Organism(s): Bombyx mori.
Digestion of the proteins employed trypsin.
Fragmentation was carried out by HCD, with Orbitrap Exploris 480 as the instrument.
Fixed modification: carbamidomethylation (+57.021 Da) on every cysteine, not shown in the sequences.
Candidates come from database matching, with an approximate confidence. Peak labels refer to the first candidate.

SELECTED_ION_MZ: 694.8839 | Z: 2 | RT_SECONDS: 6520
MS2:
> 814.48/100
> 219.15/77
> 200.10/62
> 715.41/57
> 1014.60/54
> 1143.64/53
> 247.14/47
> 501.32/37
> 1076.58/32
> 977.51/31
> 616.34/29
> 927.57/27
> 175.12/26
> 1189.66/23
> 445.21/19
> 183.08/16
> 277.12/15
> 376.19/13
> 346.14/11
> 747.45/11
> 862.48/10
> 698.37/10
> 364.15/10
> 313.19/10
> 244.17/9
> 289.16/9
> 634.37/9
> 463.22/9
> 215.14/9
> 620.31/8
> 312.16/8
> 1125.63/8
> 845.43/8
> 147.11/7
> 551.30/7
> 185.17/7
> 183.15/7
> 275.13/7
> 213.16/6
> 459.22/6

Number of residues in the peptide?
It contains 12 residues.

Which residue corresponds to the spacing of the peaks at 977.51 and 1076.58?
A residue mass of 99.07, that of valine (V), matches the observed gap of 99.07.

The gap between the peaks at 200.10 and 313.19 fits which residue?
It works out to 113.09, which fits leucine or isoleucine (L/I) (residue mass 113.08).

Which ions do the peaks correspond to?
175.12  y1 +R
634.37  y5
747.45  y6 +I
862.48  y7 +D
977.51  y8 +D
1076.58  y9 +V
1189.66  y10 +I
200.10  b2 +AQ
313.19  b3 +I
183.08  b2-NH3
376.19  internal DIF

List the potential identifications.
AQIVDDIFQLAR
Conf.: 99%

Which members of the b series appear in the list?
b2 and b3.

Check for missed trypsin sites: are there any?
None.

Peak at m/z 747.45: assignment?
The peak at m/z 747.45 belongs to y6, i.e. the last 6 residues (IFQLAR), charge 1+.